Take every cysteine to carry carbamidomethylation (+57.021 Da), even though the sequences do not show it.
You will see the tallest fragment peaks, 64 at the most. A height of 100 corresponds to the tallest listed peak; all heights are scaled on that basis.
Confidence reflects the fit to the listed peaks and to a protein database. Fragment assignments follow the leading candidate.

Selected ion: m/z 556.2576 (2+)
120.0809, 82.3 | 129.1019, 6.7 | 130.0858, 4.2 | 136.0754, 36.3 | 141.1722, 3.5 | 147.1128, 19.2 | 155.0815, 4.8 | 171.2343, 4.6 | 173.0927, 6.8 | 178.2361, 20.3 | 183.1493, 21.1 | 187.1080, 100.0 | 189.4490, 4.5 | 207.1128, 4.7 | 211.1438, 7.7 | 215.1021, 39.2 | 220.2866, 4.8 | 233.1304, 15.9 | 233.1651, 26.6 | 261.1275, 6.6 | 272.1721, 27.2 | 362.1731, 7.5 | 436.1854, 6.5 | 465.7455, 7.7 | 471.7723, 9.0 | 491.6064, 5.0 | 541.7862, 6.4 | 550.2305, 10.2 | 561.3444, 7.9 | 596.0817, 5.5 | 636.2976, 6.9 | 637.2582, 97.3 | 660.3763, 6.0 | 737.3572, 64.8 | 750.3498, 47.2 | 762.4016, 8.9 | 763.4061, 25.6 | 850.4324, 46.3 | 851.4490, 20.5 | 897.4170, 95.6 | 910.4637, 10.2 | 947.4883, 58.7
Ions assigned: 147.1128 y1; 436.1854 y3; 550.2305 y4; 637.2582 y5; 750.3498 y6; 897.4170 y7; 215.1021 b2; 362.1731 b3; 129.1019 y1-H2O; 130.0858 y1-NH3; 187.1080 a2; 120.0809 F immonium
Candidate: DVFLSNCEK (prob. 99%)
Formula: C47H74N12O17S
Calculated mass: 1110.5016 Da
Precursor error: -0.8 ppm
Explained intensity: 52%
Precursor neutral mass: 1110.501 Da
Residues whose order the peaks leave open: D1-V2, C7-E8

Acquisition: Species listed for the study: Spodoptera frugiperda and Trichoplusia ni. Recorded for this sample: strain: High Five; material: cells; extract: tryptic peptides, high pH reversed-phase prefractionated; method: MaxQuant Andromeda peak list, HCD FTMS. The digest was prepared with trypsin. Note that fragments of known charge are reported as if singly charged.